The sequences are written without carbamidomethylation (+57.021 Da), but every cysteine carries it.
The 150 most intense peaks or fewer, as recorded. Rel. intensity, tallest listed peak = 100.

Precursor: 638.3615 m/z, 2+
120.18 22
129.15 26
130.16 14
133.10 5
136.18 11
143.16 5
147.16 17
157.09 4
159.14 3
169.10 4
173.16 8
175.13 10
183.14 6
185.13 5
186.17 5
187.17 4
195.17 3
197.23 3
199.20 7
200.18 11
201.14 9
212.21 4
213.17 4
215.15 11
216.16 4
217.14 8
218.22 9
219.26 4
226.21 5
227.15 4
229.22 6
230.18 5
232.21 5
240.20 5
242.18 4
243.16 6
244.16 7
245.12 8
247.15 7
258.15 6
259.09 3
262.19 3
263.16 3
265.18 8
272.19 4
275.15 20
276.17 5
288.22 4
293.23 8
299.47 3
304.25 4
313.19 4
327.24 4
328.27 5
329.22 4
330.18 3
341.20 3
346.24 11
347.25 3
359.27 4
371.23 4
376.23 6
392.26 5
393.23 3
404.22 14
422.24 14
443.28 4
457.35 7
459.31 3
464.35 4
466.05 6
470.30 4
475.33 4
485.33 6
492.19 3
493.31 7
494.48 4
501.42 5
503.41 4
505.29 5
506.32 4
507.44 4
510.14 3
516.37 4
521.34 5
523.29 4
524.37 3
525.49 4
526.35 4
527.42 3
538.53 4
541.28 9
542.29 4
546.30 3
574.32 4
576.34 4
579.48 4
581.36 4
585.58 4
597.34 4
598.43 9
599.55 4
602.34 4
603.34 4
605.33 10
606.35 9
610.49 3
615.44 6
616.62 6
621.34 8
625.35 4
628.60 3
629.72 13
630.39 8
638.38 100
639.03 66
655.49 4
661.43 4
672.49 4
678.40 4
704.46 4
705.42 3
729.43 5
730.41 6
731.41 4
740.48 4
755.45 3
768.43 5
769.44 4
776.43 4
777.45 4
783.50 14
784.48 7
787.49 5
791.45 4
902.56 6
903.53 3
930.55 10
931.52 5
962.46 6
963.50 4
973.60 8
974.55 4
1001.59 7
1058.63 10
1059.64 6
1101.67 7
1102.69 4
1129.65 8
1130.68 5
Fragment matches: 147.16 y1 +K; 218.22 y2 +A; 275.15 y3 +G; 346.24 y4 +A; 493.31 y5 +F; 621.34 y6 +Q; 678.40 y7 +G; 791.45 y8 +L; 258.15 b2 +RT; 485.33 b4 +NI; 598.43 b5 +L; 655.49 b6 +G; 783.50 b7 +Q; 930.55 b8 +F; 1001.59 b9 +A; 1058.63 b10 +G; 1129.65 b11 +A; 200.18 y2-H2O; 475.33 y5-H2O; 240.20 b2-H2O; 581.36 b5-NH3; 457.35 a4; 129.15 a1 or y1-H2O; 629.72 precursor-H2O++; 120.18 immonium F; 599.55 b5 iso1; 784.48 b7 iso1; 931.52 b8 iso1; 1059.64 b10 iso1; 1130.68 b11 iso1
Match: RTNILGQFAGAK, almost certain, 98%
Mods: none; Monoisotopic mass: 1274.7095 Da; Intensity explained: 26%; Bond coverage: 9 of 11; From protein: protein disulfide-isomerase (A0A913Y074); Protein positions: 350-361; Residues the ladder does not order: R1-T2, N3-I4

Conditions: The sample was prepared from Exaiptasia diaphana. Sample conditions: material: host tissue fraction (symbionts removed). The digestion used trypsin. Fragmentation by HCD; spectra measured on Orbitrap Fusion Lumos. The fragment scans are low resolution (about ±0.5 m/z).